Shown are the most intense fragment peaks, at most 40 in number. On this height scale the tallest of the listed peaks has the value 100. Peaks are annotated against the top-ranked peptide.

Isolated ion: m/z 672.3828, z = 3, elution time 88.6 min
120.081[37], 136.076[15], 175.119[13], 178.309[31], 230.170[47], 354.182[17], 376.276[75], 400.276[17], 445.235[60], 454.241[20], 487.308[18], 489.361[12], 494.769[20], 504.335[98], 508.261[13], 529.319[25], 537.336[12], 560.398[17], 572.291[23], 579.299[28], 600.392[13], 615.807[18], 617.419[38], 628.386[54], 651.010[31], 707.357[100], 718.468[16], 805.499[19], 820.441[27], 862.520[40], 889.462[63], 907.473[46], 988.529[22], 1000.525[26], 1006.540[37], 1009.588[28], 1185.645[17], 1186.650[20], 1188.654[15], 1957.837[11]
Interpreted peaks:
- y1 +K(+229.16), 376.276
- y2 +Q, 504.335
- y3 +L, 617.419
- y4 +T, 718.468
- y5 +S, 805.499
- y6 +G, 862.520
- y7 +F, 1009.588
- b2 +(+229.16)-YD, 508.261
- b3 +A, 579.299
- b4 +Q, 707.357
- b5 +I, 820.441
- b6 +S, 907.473
- b7 +V, 1006.540
- y2-NH3, 487.308
- y3-NH3, 600.392
- b6-H2O, 889.462
- b7-H2O, 988.529
- Imm-F, 120.081
- Imm-Y, 136.076
- whole tag, 230.170
Putative peptide: (+229.16)-YDAQISVFGSTLQK(+229.16), 99%
PTMs: a TMT 6/10/11-plex tag on the N-terminus and a TMT 6/10/11-plex tag on K14 | Precursor error: +6.2 ppm | Explained intensity: 63% | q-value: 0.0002 | Observed mass: 2014.127 Da | Stretches of unproven order: Y1-D2

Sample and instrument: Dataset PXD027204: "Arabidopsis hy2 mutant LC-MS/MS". Derived from Arabidopsis thaliana. Sample conditions: strain: Col-4; material: seedlings; genotype: wild type; medium: half-strength Murashige and Skoog, 1% sucrose, agar; fraction: 5. Digestion: trypsin. The measurements used Orbitrap Fusion Lumos as the mass spectrometer and HCD for fragmentation.